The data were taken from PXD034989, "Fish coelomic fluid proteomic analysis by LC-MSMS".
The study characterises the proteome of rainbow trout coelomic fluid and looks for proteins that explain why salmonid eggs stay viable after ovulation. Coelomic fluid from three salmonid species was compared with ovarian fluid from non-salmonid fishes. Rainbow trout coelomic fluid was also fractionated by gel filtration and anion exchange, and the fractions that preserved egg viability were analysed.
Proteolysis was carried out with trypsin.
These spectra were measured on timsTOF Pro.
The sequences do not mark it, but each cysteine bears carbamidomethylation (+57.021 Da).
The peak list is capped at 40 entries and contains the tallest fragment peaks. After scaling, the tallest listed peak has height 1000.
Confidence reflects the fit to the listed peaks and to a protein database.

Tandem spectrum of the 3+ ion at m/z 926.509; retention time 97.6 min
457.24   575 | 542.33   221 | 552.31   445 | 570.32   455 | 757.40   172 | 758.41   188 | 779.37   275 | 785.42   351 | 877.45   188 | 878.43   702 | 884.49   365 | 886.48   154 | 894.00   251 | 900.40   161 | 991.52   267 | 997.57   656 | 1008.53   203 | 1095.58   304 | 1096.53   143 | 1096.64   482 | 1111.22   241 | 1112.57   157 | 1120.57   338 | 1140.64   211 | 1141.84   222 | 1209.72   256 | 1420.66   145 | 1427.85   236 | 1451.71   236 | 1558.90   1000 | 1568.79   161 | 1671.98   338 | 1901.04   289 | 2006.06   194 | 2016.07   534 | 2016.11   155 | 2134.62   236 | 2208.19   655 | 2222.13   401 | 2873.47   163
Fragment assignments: y6 (785.42), y7 (884.49), y8 (997.57), y9 (1096.64), y10 (1209.72), b4 (457.24), b5 (570.32), b15 (1568.79), b21 (2208.19), y20-H2O(2+) (1095.58), b5-H2O (552.31), b14-H2O (1451.71), a5 (542.33)
Top hit: IQNTLPEGSLNSNTVLVLVNTIYFK
Probability correct: 0.90
Lower-ranked matches: nothing close
Modified residues: none
Matched intensity: 41%
Bonds covered: 8 of 24
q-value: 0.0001
Observed mass: 2776.505 Da
Residues whose order the peaks leave open: I1-T4, P6-V15, N20-T21, I22-K25